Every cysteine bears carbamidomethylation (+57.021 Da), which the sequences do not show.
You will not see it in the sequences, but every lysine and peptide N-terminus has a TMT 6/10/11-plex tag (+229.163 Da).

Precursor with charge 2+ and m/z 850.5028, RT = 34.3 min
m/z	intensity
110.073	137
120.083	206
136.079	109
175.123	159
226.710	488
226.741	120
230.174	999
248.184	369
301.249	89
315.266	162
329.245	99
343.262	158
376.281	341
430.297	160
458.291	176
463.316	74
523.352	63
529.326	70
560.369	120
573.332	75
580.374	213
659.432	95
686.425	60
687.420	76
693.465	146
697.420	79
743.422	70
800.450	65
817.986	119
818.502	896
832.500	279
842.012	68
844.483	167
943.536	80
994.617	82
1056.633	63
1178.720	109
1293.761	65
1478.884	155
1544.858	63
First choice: IDM[Oxidation]TTTVLGFK
Estimated probability: 99%
Molecular formula: C71[13C]8H132N14[15N]2O22S | Intensity explained: 59% | Backbone bonds with an ion: 7 of 10 | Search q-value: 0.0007 | Precursor neutral mass: 1698.991 Da | Stretches of unproven order: M3-T4, T5-V7
What each peak is: Imm-F = 120.083, cleaved tag = 230.174, a(1) = 315.266, b(1) = 343.262, y(1) = 376.281, a(2) = 430.297, b(2) = 458.291, y(2) = 523.352, y(3) = 580.374, y(4) = 693.465, b(5)-CH4SO = 743.422, prec-CH4SO++ = 818.502, prec-NH3++ = 842.012, b(6)-CH4SO = 844.483, b(7)-CH4SO = 943.536, y(7) = 994.617, b(8)-CH4SO = 1056.633, y(9)-CH4SO = 1178.720, y(10)-CH4SO = 1293.761

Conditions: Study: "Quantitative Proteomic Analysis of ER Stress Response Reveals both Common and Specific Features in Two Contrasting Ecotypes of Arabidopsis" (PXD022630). The sample is from Arabidopsis thaliana. The proteins were cleaved with trypsin. The peptide ions were fragmented by HCD; the mass spectrometer was Q Exactive.